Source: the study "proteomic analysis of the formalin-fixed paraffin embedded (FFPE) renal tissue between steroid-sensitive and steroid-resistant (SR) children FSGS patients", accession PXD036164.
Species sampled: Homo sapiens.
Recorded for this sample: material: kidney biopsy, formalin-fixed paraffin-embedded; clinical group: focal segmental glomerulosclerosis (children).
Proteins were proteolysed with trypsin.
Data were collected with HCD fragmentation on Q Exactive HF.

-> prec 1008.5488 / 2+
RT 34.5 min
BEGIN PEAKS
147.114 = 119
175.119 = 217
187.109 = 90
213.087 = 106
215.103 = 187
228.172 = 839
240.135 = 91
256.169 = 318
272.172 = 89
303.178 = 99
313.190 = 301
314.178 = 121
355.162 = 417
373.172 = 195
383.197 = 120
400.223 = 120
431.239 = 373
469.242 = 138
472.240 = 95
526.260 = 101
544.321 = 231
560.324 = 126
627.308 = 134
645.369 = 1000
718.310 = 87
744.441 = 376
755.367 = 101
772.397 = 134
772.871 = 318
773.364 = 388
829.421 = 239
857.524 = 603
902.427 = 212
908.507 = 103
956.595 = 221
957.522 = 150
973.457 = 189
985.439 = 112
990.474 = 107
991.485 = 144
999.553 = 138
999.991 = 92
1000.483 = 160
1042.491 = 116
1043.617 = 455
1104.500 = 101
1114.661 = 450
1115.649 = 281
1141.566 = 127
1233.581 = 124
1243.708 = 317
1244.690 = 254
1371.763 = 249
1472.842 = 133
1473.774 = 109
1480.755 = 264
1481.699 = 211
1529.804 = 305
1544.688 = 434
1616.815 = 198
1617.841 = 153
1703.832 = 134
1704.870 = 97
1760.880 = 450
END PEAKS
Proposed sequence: (+57.02)-VVGSSGTQEASVLVTIQQR
Confidence in the match: 60%
Lower-ranked matches: anything else, 40%
Fragment ions: 175.119 [y1] | 303.178 [y2] | 431.239 [y3] | 544.321 [y4] | 645.369 [y5] | 744.441 [y6] | 857.524 [y7] | 956.595 [y8] | 1043.617 [y9] | 1114.661 [y10] | 1243.708 [y11] | 1371.763 [y12] | 1529.804 [y14] | 256.169 [b2] | 313.190 [b3] | 400.223 [b4] | 902.427 [b9] | 973.457 [b10] | 469.242 [b5-18] | 526.260 [b6-18] | 627.308 [b7-18] | 755.367 [b8-18] | 1042.491 [b11-18] | 1141.566 [b12-18] | 228.172 [a2] | 999.553 [precursor-18(2+)] | 187.109 [int SV]